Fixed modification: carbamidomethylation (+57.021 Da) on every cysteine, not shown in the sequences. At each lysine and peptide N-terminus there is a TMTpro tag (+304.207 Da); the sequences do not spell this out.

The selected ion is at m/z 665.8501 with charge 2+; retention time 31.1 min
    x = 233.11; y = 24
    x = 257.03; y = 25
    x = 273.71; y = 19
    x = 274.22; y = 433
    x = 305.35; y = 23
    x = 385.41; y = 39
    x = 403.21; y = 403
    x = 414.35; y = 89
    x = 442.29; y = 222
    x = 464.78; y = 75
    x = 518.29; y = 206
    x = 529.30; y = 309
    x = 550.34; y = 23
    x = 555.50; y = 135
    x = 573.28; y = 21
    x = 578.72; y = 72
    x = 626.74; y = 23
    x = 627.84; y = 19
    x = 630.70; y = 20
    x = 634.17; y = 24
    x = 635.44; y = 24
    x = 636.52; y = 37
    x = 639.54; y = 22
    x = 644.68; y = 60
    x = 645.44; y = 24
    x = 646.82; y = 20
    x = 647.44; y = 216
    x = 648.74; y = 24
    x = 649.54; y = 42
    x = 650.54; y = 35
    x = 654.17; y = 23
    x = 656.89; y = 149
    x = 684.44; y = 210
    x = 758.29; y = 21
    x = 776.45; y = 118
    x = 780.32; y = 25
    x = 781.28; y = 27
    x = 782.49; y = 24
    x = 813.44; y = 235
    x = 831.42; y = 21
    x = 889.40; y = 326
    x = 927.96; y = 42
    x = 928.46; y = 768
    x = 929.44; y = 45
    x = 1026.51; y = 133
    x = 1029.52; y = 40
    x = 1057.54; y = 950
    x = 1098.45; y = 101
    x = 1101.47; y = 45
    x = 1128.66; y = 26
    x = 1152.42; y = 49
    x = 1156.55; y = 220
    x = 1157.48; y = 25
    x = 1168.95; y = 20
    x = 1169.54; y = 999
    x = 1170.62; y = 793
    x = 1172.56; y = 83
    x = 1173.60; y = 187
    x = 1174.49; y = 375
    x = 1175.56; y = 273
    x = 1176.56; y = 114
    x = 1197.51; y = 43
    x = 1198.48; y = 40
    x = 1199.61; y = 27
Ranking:
#1 HIEEDEVR, 0.99
Modified residues: only the fixed ones
Calculated mass: 1329.6849 Da
Precursor mass error: +0.5 ppm
Matched intensity: 55%
Protein: Syntaxin-3 (Stx3, Q64704)
Protein's organism: Mus musculus
Residues the ladder does not order: none
Interpreted peaks: 274.22 is y2, 403.21 is y3, 414.35 is a1, 442.29 is b1, 518.29 is y4, 529.30 is b6 2+, 555.50 is b2, 647.44 is y5, 656.89 is prec-H2O 2+, 684.44 is b3, 758.29 is y6-H2O, 776.45 is y6, 813.44 is b4, 889.40 is y7, 928.46 is b5, 929.44 is b5 13C, 1029.52 is a6, 1057.54 is b6, 1128.66 is a7, 1156.55 is b7, 1157.48 is b7 13C

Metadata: The sample originates from Mus musculus. Sample conditions: material: retina; mixed conditions: nine mouse strains at 4, 12 and 18 months, both sexes, plus pooled carrier channel. The digestion used trypsin. How were the spectra acquired? On Orbitrap Eclipse, using CID. MS2 resolution: low (0.5 m/z tolerance).